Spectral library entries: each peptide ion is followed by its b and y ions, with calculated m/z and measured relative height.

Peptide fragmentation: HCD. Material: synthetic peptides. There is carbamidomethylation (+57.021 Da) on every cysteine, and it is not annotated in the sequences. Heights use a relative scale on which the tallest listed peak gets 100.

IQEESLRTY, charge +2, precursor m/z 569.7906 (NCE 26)
(182.081 4) [y1]
(242.150 36) [b2]
(283.129 5) [y2]
(371.193 7) [b3]
(428.730 2) [b7²⁺]
(439.230 6) [y3]
(479.254 2) [b8²⁺]
(500.235 2) [b4]
(513.249 12) [y8²⁺]
(552.314 4) [y4]
(587.267 1) [b5]
(639.346 13) [y5]
(700.351 1) [b6]
(768.389 20) [y6]
(856.452 5) [b7]
(897.431 100) [y7]
(957.500 1) [b8]
(1025.490 11) [y8]

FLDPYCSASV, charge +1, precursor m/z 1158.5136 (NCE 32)
(205.118 9) [y2]
(261.160 20) [b2]
(276.155 5) [y3]
(363.187 3) [y4]
(376.187 60) [b3]
(473.239 23) [b4]
(523.218 42) [y5]
(636.303 35) [b5]
(686.281 8) [y6]
(783.334 100) [y7]
(796.333 42) [b6]
(883.365 24) [b7]
(898.361 10) [y8]
(954.403 23) [b8]
(1041.435 9) [b9]

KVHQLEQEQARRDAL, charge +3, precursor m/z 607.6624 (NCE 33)
(132.102 1) [y1]
(203.139 1) [y2]
(228.171 2) [b2]
(365.230 2) [b3]
(415.236 2) [y7²⁺]
(432.240 1) [b7²⁺]
(493.288 1) [b4]
(496.762 1) [b8²⁺]
(543.786 3) [y9²⁺]
(596.309 2) [b10²⁺]
(608.307 100) [y10²⁺]
(664.849 10) [y11²⁺]
(728.879 16) [y12²⁺]
(735.415 1) [b6]
(797.408 21) [y13²⁺]
(846.942 7) [y14²⁺]
(992.516 1) [b8]
(1086.565 1) [y9]